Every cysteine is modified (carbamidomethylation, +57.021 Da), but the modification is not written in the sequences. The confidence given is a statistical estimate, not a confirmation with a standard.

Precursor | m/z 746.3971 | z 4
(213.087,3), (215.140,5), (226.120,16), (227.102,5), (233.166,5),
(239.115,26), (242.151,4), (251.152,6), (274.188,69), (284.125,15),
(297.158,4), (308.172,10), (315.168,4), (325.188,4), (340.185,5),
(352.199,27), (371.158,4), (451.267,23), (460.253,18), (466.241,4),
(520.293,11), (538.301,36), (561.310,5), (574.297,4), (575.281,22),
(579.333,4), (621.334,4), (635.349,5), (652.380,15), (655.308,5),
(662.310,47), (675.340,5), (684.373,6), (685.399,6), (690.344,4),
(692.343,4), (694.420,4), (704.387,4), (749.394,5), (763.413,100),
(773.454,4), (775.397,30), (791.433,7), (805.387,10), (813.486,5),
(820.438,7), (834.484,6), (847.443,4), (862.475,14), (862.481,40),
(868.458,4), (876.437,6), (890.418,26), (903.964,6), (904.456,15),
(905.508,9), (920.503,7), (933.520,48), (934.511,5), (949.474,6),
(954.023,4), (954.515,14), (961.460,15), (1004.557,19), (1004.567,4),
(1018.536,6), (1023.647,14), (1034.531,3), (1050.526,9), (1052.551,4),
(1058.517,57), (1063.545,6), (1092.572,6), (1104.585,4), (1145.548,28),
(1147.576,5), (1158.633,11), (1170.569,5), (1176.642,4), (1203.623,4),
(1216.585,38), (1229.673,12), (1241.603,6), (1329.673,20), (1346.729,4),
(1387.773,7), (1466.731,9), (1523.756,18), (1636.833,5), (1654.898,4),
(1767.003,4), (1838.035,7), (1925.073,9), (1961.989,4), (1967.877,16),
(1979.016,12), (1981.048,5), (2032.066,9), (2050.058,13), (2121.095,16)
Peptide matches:
  THLVSPQVAAATAVLGHLASPADLSDADVR (prob. 99%)
Mods: none
Precursor mass error: +0.8 ppm
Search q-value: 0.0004
Protein: 3-isopropylmalate dehydratase large subunit (leuC2, A0ABY3YYR6)
Protein positions: 442-471
Organism: Streptomyces rimosus
Order taken from the database: T1-H2, A11-T12, A27-D28, V29-R30
Fragment ions: 274.188 y2, 460.253 y4, 575.281 y5, 662.310 y6, 775.397 y7, 890.418 y8, 961.460 y9, 1058.517 y10, 1145.548 y11, 1216.585 y12, 1329.673 y13, 1466.731 y14, 1523.756 y15, 1636.833 y16, 868.458 y17++, 903.964 y18++, 1979.016 y20, 2050.058 y21, 2121.095 y22, 239.115 b2, 352.199 b3, 451.267 b4, 538.301 b5, 635.349 b6, 763.413 b7, 862.475 b8, 933.520 b9, 1004.557 b10, 1176.642 b12, 1767.003 b18, 1838.035 b19, 1925.073 b20, 1104.585 b23++, 1961.989 y20-NH3, 2032.066 y21-H2O, 1052.551 y22-NH3++, 520.293 b5-H2O, 1158.633 b12-H2O, 1229.673 b13-H2O, 954.023 b20-H2O++, 954.515 b20-NH3++, 834.484 a8, 226.120 internal-PQ, 242.151 internal-VAA, 251.152 internal-HL, 284.125 internal-PAD, 308.172 internal-LGH, 315.168 internal-AAAT, 325.188 internal-PQV, 371.158 internal-SPAD

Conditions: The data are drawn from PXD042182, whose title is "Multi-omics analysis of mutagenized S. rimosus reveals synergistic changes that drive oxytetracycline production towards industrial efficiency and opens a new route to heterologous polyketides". The sample analysed here came from Streptomyces rimosus subsp. rimosus. Sample details: material: cells. Protease used: trypsin. The experiment used Q Exactive HF as its mass spectrometer. Fragment m/z values are singly charged equivalents where a charge could be assigned, and as recorded otherwise.